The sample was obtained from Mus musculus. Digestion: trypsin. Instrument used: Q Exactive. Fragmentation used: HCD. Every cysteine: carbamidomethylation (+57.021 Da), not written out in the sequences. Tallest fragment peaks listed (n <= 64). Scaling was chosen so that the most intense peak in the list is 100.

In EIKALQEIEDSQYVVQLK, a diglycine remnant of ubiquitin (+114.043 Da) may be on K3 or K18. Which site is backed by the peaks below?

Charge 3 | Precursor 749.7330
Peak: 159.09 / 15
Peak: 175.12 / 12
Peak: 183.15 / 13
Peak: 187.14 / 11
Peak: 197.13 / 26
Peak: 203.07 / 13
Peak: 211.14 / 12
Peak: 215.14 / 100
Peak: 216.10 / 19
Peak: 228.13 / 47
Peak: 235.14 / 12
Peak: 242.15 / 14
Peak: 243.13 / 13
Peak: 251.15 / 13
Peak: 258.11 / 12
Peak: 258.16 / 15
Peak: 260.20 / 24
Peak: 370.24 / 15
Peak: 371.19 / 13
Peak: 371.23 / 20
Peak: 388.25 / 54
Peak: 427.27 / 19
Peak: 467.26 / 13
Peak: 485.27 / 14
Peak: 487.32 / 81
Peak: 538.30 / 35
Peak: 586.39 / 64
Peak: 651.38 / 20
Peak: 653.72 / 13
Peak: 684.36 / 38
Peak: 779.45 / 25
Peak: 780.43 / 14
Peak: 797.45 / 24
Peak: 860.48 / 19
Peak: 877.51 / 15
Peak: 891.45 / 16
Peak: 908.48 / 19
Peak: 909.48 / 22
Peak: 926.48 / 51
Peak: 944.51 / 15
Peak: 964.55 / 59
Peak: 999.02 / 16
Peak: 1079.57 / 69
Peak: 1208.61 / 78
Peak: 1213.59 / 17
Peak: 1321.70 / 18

Modification site K3, peptide EIK[GG]ALQEIEDSQYVVQLK. K3 fits y4 at 487.32, y9 at 1079.57 and y10 at 1208.61; the alternative, K18, fails to.

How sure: secure
Ion assignments: int(DS) = 203.07 | a2 = 215.14 | int(SQ) = 216.10 | int(VQ) = 228.13 | int(LQ) = 242.15 | b2 = 243.13 | int(QE) = 258.11 | y2 = 260.20 | y3-H2O = 370.24 | int(LQE) = 371.19 | y3-NH3 = 371.23 | y3 = 388.25 | int(IK[GG]A) = 427.27 | b3-H2O = 467.26 | b3 = 485.27 | y4 = 487.32 | b4-H2O = 538.30 | y5 = 586.39 | b5-H2O = 651.38 | b6-H2O = 779.45 | b6-NH3 = 780.43 | b6 = 797.45 | y7-NH3 = 860.48 | y7 = 877.51 | b7-H2O = 908.48 | b7-NH3 = 909.48 | b7 = 926.48 | y8 = 964.55 | y9 = 1079.57 | y10 = 1208.61 | y11 = 1321.70